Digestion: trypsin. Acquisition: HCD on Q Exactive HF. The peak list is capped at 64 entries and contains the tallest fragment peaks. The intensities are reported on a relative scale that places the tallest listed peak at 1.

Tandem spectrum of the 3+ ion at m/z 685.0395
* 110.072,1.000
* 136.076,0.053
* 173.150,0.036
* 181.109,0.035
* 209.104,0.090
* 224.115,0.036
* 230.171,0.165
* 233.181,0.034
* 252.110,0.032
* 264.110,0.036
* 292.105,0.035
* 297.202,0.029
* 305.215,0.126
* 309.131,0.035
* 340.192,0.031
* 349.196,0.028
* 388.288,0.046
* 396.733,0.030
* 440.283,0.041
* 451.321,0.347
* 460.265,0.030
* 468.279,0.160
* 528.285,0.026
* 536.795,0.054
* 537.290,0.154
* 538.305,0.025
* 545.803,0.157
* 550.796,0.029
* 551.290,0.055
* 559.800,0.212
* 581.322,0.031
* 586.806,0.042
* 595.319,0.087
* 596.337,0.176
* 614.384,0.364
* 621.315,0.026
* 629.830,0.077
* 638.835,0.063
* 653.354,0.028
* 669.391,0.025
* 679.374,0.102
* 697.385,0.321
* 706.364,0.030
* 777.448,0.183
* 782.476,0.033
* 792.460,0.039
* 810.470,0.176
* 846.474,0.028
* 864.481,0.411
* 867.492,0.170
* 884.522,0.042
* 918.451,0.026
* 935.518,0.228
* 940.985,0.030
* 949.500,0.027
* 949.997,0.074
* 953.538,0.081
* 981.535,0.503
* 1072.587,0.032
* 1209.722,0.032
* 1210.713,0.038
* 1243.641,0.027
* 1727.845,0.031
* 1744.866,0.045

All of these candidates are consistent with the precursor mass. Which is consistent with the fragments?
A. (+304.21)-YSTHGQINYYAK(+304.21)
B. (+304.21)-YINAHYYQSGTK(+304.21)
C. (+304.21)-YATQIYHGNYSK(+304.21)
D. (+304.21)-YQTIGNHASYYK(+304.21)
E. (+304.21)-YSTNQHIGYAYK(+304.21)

Best fit: D
Series b and y, matched ions: 3 for A, 2 for B, 3 for C, 16 for D and 3 for E.

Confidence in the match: 99%
Labelled peaks:
y1 451.321
y2 614.384
y3 777.448
y4 864.481
y5 935.518
y6 2+ 536.795
y8 1243.641
b1 468.279
b2 596.337
b3 697.385
b4 810.470
b5 867.492
b6 981.535
b7 2+ 559.800
b8 2+ 595.319
b9 2+ 638.835
y4-H2O 846.474
b4-H2O 792.460
b7-H2O 2+ 550.796
b7-NH3 2+ 551.290
b8-NH3 2+ 586.806
b9-H2O 2+ 629.830
a1 440.283
a3 669.391
a4 782.476
a6 953.538
internal-HA-CO 181.109
internal-HA 209.104
internal-NH-CO 224.115
internal-NH 252.110
internal-GNH 309.131
Imm-H 110.072
Imm-Y 136.076
tag ion 305.215